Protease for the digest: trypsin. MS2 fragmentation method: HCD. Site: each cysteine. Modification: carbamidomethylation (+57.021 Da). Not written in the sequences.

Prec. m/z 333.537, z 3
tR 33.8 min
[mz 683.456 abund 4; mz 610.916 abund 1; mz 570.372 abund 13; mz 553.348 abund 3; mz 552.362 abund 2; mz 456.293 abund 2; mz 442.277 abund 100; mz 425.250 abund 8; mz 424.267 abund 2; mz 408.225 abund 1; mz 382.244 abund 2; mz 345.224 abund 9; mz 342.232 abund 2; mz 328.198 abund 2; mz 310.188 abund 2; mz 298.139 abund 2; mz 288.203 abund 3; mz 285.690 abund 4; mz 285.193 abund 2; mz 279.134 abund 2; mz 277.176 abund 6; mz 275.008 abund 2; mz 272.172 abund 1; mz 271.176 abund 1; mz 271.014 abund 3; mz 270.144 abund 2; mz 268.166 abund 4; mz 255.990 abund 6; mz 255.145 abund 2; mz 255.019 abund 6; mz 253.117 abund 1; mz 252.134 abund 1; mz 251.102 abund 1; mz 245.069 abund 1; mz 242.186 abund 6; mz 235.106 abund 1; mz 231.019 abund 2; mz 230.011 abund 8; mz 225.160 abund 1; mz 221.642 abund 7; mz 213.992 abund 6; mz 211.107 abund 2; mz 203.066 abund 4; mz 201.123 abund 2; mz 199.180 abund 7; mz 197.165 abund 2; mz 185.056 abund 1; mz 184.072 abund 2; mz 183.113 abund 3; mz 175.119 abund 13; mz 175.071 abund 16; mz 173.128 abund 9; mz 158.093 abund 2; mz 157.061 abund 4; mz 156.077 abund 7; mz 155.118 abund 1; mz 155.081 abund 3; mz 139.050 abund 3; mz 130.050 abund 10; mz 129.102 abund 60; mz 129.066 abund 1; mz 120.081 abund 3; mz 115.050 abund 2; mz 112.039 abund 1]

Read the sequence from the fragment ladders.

For the precursor at m/z 333.537 in charge state 3+, the neutral mass is 997.589 Da.

The y ions, taken from the C-terminus, build up from water plus a proton (19.018):
y1 175.119: +156.101 = R
y2 288.203: +113.084 = L/I
y3 345.224: +57.021 = G
y4 442.277: +97.053 = P
y5 570.372: +128.095 = K
y6 683.456: +113.084 = L/I
Beyond the last y ion, up to the whole peptide (MH+): 315.14 = possibly E + W (order not shown)

These singly charged ions give only part of the sequence: (315.14 Da)LKPGLR. Any L could be I.

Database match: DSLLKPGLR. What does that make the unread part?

DSL weighs 315.143, for the gap of 315.14.
Whole peptide: calculated 997.592 Da, measured 997.589.

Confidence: 99%
Fragment annotation:
175.119 y1
288.203 y2
345.224 y3
442.277 y4
221.642 y4^2
570.372 y5
285.690 y5^2
683.456 y6
342.232 y6^2
203.066 b2
158.093 y1-17
271.176 y2-17
328.198 y3-17
424.267 y4-18
425.250 y4-17
553.348 y5-17
277.176 y5-17^2
185.056 b2-18
298.139 b3-18
175.071 a2
155.081 internal PG
173.128 internal SL-28
183.113 internal SL-18
201.123 internal SL
242.186 internal LK
268.166 internal PGL